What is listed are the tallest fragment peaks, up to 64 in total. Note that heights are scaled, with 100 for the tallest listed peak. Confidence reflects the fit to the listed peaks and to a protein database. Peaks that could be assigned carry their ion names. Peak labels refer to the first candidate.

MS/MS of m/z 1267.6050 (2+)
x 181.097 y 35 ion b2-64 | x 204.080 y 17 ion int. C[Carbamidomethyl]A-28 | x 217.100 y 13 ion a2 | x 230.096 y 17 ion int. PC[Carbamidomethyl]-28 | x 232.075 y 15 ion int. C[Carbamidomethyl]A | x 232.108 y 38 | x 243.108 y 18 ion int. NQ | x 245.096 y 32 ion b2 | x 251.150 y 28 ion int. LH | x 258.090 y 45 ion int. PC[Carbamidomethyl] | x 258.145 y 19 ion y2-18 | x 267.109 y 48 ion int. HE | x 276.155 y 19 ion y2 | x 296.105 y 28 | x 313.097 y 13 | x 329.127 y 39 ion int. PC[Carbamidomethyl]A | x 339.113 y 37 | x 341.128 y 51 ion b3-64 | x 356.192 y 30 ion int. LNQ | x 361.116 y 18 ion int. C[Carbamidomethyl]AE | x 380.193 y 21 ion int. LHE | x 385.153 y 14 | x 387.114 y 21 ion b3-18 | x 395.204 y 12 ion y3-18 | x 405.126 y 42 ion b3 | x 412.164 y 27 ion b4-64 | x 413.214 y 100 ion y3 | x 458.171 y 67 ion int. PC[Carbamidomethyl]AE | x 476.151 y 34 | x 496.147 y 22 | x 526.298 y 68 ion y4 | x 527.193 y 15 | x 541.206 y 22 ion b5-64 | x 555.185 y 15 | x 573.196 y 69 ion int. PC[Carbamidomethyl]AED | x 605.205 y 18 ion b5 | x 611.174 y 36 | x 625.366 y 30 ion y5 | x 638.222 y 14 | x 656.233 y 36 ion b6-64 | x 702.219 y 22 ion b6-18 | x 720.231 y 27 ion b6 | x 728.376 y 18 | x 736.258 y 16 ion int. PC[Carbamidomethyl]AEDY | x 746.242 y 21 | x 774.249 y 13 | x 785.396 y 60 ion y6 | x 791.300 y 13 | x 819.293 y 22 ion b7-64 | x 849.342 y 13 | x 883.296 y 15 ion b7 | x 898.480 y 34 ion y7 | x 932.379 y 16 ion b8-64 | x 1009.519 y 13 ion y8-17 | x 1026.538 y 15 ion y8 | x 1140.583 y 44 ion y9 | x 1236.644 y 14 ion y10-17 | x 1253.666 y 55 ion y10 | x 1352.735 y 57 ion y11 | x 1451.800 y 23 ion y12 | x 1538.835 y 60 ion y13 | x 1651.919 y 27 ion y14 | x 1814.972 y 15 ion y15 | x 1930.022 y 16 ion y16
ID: M[Oxidation]PC[Carbamidomethyl]AEDYLSVVLNQLC[Carbamidomethyl]VLHEK (99%)
Chemical formula: C109H176N28O35S3; Calculated mass: 2533.2015 Da; Explained intensity: 82%; Bond coverage: 17 of 20; From protein: Albumin (ALB, P02768); Protein positions: 470-490; Residues the ladder does not order: M1-P2, A4-E5, E20-K21

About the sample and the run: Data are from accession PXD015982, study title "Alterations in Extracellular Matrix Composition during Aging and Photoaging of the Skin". Sample: Homo sapiens. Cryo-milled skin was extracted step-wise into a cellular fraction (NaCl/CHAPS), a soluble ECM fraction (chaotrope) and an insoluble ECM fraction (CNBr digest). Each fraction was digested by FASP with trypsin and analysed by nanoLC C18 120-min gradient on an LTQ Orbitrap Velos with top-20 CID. Sample conditions: material: skin, inner arm (sun-protected); extract: cellular fraction (NaCl/CHAPS). Protein cleavage by trypsin. The spectra were recorded on LTQ Orbitrap Velos.